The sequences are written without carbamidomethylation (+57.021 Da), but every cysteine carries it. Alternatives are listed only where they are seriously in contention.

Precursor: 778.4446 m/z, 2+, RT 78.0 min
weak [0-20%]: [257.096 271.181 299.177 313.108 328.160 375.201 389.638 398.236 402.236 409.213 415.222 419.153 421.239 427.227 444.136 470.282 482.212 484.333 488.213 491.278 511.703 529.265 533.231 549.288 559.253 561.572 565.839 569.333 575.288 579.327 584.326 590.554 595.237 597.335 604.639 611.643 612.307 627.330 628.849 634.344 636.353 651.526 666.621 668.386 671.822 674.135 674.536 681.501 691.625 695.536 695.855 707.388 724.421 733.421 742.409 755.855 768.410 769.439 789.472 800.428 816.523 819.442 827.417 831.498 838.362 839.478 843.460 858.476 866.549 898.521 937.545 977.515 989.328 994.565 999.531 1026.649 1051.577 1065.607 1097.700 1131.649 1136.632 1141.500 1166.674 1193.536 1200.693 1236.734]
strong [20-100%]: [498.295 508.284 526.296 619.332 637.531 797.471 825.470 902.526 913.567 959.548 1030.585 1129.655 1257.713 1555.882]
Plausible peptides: {"GAGIGAVAGAVLGAAVSSK": 0.99}
Theoretical neutral mass: 1554.8730 Da; Mass error: +1.1 ppm; Intensity explained: 42%; Cleavages seen: 11 of 18; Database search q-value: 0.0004
Peak assignments: 402.236 y4-H2O; 409.213 b6-H2O; 427.227 b6; 491.278 y5; 508.284 b7-H2O; 526.296 b7; 579.327 b8-H2O; 597.335 b8; 619.332 y7; 636.353 b9-H2O; 707.388 b10-H2O; 769.439 prec-H2O^2+; 831.498 y9; 902.526 y10; 937.545 b12; 959.548 y11; 994.565 b13; 1030.585 y12; 1065.607 b14; 1129.655 y13; 1136.632 b15; 1200.693 y14; 1257.713 y15; 1555.882 prec

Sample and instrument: Protease for the digest: trypsin. Acquisition instrument: timsTOF Pro.